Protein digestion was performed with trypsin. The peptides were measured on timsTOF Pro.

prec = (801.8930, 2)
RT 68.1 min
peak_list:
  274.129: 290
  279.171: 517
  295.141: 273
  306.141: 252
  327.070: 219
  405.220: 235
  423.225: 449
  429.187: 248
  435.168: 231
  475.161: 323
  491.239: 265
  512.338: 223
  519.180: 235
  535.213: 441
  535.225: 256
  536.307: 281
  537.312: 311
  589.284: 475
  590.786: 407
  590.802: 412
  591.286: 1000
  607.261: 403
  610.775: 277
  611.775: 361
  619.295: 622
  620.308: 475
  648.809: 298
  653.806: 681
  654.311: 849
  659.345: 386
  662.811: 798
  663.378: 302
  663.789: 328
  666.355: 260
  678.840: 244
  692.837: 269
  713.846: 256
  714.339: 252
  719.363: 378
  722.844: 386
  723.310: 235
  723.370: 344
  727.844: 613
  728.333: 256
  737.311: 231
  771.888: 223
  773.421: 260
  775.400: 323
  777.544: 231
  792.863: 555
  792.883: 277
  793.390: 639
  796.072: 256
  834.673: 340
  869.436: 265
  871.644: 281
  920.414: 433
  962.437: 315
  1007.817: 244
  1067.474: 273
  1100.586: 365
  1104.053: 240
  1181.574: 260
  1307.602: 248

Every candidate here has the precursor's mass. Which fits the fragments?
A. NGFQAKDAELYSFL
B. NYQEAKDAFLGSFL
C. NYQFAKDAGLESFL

Choice B (NYQEAKDAFLGSFL). How many b and y ions match? 3 for A, 10 for B and 3 for C.

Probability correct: 99%
Peak assignments: 279.171 -> y2, 405.220 -> y4-H2O, 423.225 -> y4, 535.213 -> b4, 536.307 -> y5, 590.786 -> b10 2+, 590.802 -> y11-NH3 2+, 610.775 -> b11-NH3 2+, 619.295 -> b11 2+, 653.806 -> b12-H2O 2+, 654.311 -> b12-NH3 2+, 662.811 -> b12 2+, 727.844 -> b13-NH3 2+, 792.883 -> prec-H2O 2+, 793.390 -> prec-NH3 2+, 869.436 -> y8, 920.414 -> b8, 1067.474 -> b9, 1307.602 -> b12-NH3